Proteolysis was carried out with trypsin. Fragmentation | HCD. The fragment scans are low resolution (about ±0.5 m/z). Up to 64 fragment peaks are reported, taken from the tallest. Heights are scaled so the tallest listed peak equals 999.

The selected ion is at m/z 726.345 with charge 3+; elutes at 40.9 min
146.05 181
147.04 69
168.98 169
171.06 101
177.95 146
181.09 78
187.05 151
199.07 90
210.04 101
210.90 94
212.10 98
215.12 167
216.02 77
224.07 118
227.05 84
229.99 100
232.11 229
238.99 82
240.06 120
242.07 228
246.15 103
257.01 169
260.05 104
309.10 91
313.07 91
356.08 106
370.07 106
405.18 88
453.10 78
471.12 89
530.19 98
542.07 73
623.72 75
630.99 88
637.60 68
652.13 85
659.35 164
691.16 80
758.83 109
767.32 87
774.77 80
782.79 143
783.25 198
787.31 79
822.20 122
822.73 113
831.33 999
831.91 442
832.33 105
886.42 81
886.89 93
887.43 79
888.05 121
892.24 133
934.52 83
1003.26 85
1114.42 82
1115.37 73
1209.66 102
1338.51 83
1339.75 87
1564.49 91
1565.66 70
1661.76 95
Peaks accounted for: 246.15: y2, 530.19: y5, 659.35: y6, 787.31: y7, 934.52: y8, 1209.66: y10, 1338.51: y11, 783.25: y13²⁺, 1661.76: y14, 831.33: y14²⁺, 260.05: b2, 886.42: y15-H2O²⁺, 242.07: b2-H2O, 370.07: b3-H2O, 232.11: a2
Proposed peptide: [+57.0215]-TTQQPPEEC[+57.0215]DFKENGLVK (prob. 0.70); something unlisted (prob. 0.30)